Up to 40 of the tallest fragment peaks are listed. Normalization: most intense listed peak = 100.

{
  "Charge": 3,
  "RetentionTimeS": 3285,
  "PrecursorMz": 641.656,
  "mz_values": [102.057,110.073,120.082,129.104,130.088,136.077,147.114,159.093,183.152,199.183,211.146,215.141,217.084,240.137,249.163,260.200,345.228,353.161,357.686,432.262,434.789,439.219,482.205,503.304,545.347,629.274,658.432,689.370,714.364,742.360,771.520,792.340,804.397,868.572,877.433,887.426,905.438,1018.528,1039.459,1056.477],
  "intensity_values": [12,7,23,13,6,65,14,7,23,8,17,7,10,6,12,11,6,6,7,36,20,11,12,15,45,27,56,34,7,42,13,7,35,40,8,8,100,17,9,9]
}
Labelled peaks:
| m/z | ion |
|---|---|
| 147.114 | y1 |
| 260.200 | y2 |
| 503.304 | y4 |
| 689.370 | y6 |
| 804.397 | y7 |
| 905.438 | y8 |
| 1018.528 | y9 |
| 353.161 | b3 |
| 482.205 | b4 |
| 629.274 | b5 |
| 742.360 | b6 |
| 129.104 | y1-H2O |
| 130.088 | y1-NH3 |
| 714.364 | a6 |
| 215.141 | internal IT |
| 217.084 | internal TD |
| 102.057 | imm(E) |
| 110.073 | imm(H) |
| 120.082 | imm(F) |
| 136.077 | imm(Y) |
| 159.093 | imm(W) |
Candidate sequences: {"TNHEFIYITDGEGWLK": 0.99}
Molecular formula: C89H127N21O27 | Theoretical neutral mass: 1921.9210 Da | Intensity explained: 58% | Backbone bonds with an ion: 11 of 15 | Protein's organism: Leuconostoc gelidum | Precursor neutral mass: 1921.946 Da
Apparently also in the isolation window: QKYGFSSEEPIILSLGR [z=3] - y3 345.228, y4 432.262, y5 545.347, y6 658.432, y7 771.520, y8 868.572, b9 1056.477

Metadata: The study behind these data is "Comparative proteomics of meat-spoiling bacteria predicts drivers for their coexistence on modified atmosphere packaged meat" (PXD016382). The sample: material: bacterial cells; medium: meat simulation medium; time: exponential growth phase. The digestion used trypsin. Fragmentation was carried out by HCD, with Q Exactive HF-X as the instrument.